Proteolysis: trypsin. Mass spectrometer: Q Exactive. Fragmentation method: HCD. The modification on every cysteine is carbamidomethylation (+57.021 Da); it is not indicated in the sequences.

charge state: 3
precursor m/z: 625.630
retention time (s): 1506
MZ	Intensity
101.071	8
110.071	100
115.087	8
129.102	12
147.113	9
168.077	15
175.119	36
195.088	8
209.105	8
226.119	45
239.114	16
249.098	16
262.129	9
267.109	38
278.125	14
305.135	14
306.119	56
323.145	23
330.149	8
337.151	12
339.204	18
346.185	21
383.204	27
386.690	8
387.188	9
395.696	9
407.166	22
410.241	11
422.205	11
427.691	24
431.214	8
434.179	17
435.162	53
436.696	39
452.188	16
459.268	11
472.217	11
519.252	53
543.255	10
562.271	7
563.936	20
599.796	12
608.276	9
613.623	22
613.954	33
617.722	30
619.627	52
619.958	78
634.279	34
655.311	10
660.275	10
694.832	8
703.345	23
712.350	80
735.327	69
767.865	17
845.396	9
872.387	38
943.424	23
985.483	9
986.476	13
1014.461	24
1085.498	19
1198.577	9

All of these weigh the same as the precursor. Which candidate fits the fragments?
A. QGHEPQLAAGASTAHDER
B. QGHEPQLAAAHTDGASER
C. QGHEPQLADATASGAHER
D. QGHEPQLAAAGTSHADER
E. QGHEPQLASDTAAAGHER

B
Matches (b and y ions) = 14 for A, 19 for B, 12 for C, 16 for D and 12 for E.

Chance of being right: 0.99
Peak identities: a1 at 101.071 | imm. H at 110.071 | b2-H2O at 168.077 | y1 at 175.119 | int(GH) at 195.088 | int(AH) at 209.105 | int(PQ) at 226.119 | int(HT) at 239.114 | int(HE-H2O) at 249.098 | int(HE) at 267.109 | b3-H2O at 305.135 | b3-NH3 at 306.119 | b3 at 323.145 | b6-H2O^2 at 330.149 | int(PQL) at 339.204 | b7-H2O^2 at 386.690 | b7^2 at 395.696 | int(PQLA) at 410.241 | b8-H2O^2 at 422.205 | y8-H2O^2 at 427.691 | b8^2 at 431.214 | b4-H2O at 434.179 | b4-NH3 at 435.162 | y8^2 at 436.696 | b4 at 452.188 | y9^2 at 472.217 | y5 at 519.252 | y11^2 at 543.255 | b11-NH3^2 at 562.271 | y16^3 at 563.936 | y12^2 at 599.796 | p-H2O^3 at 619.627 | p-NH3^3 at 619.958 | y6 at 634.279 | y13-NH3^2 at 655.311 | b6-NH3 at 660.275 | y14-H2O^2 at 703.345 | y14^2 at 712.350 | y7 at 735.327 | y15-H2O^2 at 767.865 | y16^2 at 845.396 | y8 at 872.387 | y9 at 943.424 | b10-H2O at 985.483 | b10-NH3 at 986.476 | y10 at 1014.461 | y11 at 1085.498 | y12 at 1198.577